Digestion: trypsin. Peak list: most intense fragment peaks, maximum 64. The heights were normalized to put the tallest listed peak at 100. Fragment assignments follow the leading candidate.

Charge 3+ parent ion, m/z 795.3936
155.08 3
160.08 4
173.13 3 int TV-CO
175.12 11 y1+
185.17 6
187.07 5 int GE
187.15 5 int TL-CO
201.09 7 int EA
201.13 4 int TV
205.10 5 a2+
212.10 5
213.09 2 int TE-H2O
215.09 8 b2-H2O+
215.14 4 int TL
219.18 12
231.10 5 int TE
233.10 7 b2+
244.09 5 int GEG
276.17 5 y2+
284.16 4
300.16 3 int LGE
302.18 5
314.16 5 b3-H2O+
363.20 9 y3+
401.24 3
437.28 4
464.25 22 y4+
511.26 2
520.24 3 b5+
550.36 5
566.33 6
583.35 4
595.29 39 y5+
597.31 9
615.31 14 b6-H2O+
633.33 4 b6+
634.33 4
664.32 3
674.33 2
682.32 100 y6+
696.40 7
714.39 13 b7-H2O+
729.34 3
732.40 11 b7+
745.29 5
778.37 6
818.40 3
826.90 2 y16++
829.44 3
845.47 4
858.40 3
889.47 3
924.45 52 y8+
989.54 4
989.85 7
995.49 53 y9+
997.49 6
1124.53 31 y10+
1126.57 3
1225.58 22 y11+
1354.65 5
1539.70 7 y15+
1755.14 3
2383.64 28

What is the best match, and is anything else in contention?
MTVSTLVLGEGATEAEISMTSTR
Probability correct: 0.99

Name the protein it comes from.
Protein AMBP (AMBP, P02760), residues 63 to 85.

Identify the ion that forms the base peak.
The ion y6+ accounts for m/z 682.32: the last 6 residues (SMTSTR), charge 1+.

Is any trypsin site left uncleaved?
No missed cleavages.

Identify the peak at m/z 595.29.
m/z 595.29 corresponds to y5+, i.e. the last 5 residues (MTSTR), charge 1+.